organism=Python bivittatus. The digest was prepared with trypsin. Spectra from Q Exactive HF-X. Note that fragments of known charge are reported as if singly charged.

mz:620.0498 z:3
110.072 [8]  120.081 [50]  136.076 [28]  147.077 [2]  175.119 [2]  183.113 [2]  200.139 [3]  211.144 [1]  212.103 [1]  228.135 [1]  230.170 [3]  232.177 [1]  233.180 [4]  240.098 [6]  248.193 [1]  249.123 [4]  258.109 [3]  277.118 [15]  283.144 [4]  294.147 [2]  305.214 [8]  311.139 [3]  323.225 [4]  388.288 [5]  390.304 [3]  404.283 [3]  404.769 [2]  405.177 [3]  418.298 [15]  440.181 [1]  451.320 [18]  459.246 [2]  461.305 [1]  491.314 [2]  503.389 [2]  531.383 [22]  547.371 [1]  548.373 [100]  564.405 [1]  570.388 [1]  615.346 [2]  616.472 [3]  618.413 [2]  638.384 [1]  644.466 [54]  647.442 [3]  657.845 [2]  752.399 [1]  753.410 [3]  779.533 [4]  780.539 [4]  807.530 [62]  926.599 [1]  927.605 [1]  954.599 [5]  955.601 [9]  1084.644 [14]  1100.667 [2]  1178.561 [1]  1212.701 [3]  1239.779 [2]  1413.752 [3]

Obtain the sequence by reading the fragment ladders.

The precursor appears at m/z 620.0498 with charge 3+; its neutral mass is 1857.128 Da.

y ladder as read from the C-terminus, with water plus a proton (19.018) as the base:
y1 451.320: +432.302 = K(+304.21)
y2 548.373: +97.053 = P
y3 647.442: +99.069 = V
The gap from the last y ion to the whole peptide (MH+) is 1210.69, which corresponds to unidentified residues

b ladder, starting at 1.007 for a proton, read from the N-terminus:
b1 418.298: +417.291 = L/I with the terminal +304.21
b2 531.383: +113.085 = L/I
b3 644.466: +113.083 = L/I
b4 807.530: +163.064 = Y
b5 954.599: +147.069 = F

The complement of y 647.442 lies 257.10 from b 954.599: maybe A + W, or C(+57.02) + P, or E + Q; order not shown

Reading, N- to C-terminus: [+304.2071]-LLLYF[257.10 Da]VPK[+304.2071] (unresolved stretches are given as masses). L = Leu or Ile.

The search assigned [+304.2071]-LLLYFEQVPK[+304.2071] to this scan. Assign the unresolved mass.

The gap of 257.10 is EQ, calculated 257.101.
The whole peptide comes to 1857.126 Da, against 1857.128 measured.

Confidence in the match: firm, 99%
Assigned peaks:
Imm-F: 120.081
Imm-Y: 136.076
QV-CO internal: 200.139
QV internal: 228.135
EQ-H2O internal: 240.098
FE-CO internal: 249.123
EQ internal: 258.109
FE internal: 277.118
YF-CO internal: 283.144
cleaved tag: 305.214
YF internal: 311.139
a1: 390.304
FEQ internal: 405.177
b1: 418.298
YFE internal: 440.181
y1: 451.320
a2: 503.389
b2: 531.383
y2: 548.373
a3: 616.472
b3: 644.466
y3: 647.442
a4: 779.533
b4: 807.530
a5: 926.599
a5 iso1: 927.605
b5: 954.599